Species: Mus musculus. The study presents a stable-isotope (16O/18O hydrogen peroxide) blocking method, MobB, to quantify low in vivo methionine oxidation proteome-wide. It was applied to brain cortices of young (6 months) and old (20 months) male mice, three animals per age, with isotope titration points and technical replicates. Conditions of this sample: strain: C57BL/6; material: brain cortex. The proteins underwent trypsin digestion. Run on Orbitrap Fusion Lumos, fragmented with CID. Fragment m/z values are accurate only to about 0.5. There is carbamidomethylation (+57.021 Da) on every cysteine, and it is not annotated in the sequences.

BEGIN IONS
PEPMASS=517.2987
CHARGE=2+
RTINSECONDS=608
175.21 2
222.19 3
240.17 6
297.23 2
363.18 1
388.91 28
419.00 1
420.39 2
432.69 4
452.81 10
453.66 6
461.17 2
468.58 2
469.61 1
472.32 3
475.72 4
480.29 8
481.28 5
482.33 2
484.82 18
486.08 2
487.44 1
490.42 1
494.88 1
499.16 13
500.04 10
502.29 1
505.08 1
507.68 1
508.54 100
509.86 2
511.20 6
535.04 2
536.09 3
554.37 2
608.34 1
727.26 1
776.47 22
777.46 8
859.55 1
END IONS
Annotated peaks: 480.29 (y4); 776.47 (y7 +PAK); 388.91 (y7++); 452.81 (y8++ +K); 240.17 (b2-H2O); 508.54 (p-H2O++); 777.46 (y7 isotope)
Leading candidate: EKPAKPAHR, almost certain, 99%
Chemical formula: C45H76N16O12
Cleavages seen: 3 of 8
Taxon: Mus musculus